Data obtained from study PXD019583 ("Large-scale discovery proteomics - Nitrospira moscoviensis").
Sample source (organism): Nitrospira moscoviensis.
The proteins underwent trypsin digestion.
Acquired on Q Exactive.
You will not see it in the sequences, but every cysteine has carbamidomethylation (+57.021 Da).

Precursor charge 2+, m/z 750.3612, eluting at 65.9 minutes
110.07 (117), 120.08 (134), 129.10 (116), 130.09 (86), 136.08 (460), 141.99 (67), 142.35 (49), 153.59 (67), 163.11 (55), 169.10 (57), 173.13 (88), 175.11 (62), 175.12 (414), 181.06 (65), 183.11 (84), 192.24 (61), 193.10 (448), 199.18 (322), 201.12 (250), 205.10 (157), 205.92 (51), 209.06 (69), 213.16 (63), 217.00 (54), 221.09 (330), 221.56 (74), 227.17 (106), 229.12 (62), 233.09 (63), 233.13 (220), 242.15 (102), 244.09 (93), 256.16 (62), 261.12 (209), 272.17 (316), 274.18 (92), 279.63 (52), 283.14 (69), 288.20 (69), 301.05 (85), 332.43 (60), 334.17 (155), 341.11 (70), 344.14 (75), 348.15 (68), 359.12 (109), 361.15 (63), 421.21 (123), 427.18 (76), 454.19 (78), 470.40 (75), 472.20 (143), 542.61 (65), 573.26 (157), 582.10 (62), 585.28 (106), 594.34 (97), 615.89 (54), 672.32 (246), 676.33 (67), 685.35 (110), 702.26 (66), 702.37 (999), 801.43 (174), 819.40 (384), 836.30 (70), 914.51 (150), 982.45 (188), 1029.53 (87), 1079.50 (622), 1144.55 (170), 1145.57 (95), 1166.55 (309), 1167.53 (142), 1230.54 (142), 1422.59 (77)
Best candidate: GYISPYFVTN(-17.03)AER (confidence 70%)
Matched peaks:
* 175.12 = y_1+
* 573.26 = y_5+
* 672.32 = y_6+
* 819.40 = y_7+
* 982.45 = y_8+
* 1079.50 = y_9+
* 1166.55 = y_10+
* 221.09 = b_2+
* 334.17 = b_3+
* 421.21 = b_4+
* 454.19 = y_4-H2O+
* 193.10 = a_2+
* 348.15 = int. SPY
* 120.08 = Imm-F
* 136.08 = Imm-Y